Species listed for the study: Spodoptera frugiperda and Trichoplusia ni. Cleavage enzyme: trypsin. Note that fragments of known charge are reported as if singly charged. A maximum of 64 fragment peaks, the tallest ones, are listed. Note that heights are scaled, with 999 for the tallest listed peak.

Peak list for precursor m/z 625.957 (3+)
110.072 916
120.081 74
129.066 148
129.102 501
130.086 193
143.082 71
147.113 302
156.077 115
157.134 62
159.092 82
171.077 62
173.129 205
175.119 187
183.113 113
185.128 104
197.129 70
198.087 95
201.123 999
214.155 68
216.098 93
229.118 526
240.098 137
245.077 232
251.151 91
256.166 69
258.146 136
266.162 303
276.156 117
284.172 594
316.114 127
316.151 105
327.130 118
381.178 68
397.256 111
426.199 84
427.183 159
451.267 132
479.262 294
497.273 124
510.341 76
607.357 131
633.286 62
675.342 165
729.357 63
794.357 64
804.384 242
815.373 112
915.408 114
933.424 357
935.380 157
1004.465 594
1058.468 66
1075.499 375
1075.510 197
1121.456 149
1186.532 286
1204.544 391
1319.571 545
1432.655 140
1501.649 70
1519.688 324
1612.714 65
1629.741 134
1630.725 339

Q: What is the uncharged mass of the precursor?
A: Take the m/z, subtract 1.00728, multiply what remains by 3, and you get 1874.849 Da.

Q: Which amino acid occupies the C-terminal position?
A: It is lysine (K).

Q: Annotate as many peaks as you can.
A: y1-H2O at 129.102 | y1-NH3 at 130.086 | internal-AA at 143.082 | y1 at 147.113 | internal-QS-H2O at 198.087 | a2 at 201.123 | internal-QS at 216.098 | b2 at 229.118 | internal-DE at 245.077 | y2-H2O at 258.146 | y2 at 276.156 | internal-DEA at 316.114 | internal-SLD at 316.151 | b4-H2O at 426.199 | b4-NH3 at 427.183 | y5 at 675.342 | y6 at 804.384 | y14-H2O(2+) at 815.373 | y7-H2O at 915.408 | y7 at 933.424 | y8 at 1004.465 | y9-NH3 at 1058.468 | y9 at 1075.499 | y10-H2O at 1186.532 | y10 at 1204.544 | y11 at 1319.571 | y12 at 1432.655 | y13 at 1519.688 | y14-H2O at 1629.741 | y14-NH3 at 1630.725

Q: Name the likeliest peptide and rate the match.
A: VEQSLDEAAEENREEK (confidence 99%)

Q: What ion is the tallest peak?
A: The ion observed at m/z 201.123 is a2. It represents the first 2 residues (VE), charge 1+, minus CO.